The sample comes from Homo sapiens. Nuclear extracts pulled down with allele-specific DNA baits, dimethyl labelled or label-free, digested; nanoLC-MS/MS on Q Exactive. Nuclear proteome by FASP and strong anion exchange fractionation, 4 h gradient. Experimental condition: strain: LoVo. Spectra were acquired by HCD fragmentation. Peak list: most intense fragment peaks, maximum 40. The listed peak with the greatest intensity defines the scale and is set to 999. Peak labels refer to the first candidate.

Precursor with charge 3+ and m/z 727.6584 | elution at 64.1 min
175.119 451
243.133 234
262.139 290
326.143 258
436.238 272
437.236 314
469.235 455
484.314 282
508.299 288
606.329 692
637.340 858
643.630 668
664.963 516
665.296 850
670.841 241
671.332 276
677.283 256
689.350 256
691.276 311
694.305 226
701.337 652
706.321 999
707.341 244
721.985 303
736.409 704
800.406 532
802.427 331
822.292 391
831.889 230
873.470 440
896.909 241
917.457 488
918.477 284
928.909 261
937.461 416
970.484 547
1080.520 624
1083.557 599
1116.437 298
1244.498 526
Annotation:
y(1) 175.119
b(3) 326.143
y(7)-CH4SO++ 437.236
y(7)++ 469.235
y(4)-CH4SO 508.299
y(5)-CH4SO 637.340
y(15)+++ 664.963
y(15)+++ iso1 665.296
y(10)-H2O++ 671.332
b(11)++ 691.276
y(5) 701.337
p-CH4SO+++ 706.321
p-NH3+++ 721.985
y(6)-CH4SO 736.409
y(6) 800.406
b(7) 822.292
y(7)-CH4SO 873.470
y(7) 937.461
b(9) 1116.437
b(10) 1244.498
Candidates, best first:
1. TSHEDHDFFQHVEM(+15.99)HLR	90%
PTMs: oxidation on M14
Calculated monoisotopic mass: 2179.9494 Da
Matched intensity: 58%
Source protein: Splicing factor 3B subunit 3 (SF3B3, Q15393)
Neutral mass: 2179.953 Da
Order not shown by the fragments: T1-S2, E4-D7, E13-L16